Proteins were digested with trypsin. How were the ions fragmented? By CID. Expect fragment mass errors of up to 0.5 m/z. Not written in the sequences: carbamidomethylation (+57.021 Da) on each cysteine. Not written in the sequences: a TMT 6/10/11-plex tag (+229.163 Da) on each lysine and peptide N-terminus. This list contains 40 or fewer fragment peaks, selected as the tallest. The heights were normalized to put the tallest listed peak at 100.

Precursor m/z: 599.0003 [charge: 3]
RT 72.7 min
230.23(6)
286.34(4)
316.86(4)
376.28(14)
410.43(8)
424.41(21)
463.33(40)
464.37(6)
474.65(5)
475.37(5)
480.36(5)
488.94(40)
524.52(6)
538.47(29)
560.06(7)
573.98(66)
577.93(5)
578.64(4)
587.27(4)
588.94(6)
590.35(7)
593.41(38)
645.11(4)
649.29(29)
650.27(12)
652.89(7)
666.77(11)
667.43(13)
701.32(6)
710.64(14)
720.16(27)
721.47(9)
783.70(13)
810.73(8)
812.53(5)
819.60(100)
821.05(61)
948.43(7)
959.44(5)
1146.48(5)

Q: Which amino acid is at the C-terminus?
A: Lysine (K)

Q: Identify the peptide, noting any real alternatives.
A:
* ANRFEEVAWSK (very high)

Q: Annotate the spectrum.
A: 286.34 = b3++; 376.28 = y1; 410.43 = y5++; 424.41 = b5++; 463.33 = y2; 464.37 = y2 M+1; 474.65 = y6++; 488.94 = b6++; 538.47 = b7++; 573.98 = b8++; 649.29 = y3; 650.27 = y3 M+1; 666.77 = b9++; 710.64 = b10++; 720.16 = y4; 819.60 = y5; 948.43 = y6; 959.44 = b6-NH3; 1146.48 = b8

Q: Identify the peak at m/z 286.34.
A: It is b3++ at m/z 286.34: the first 3 residues (ANR), charge 2+.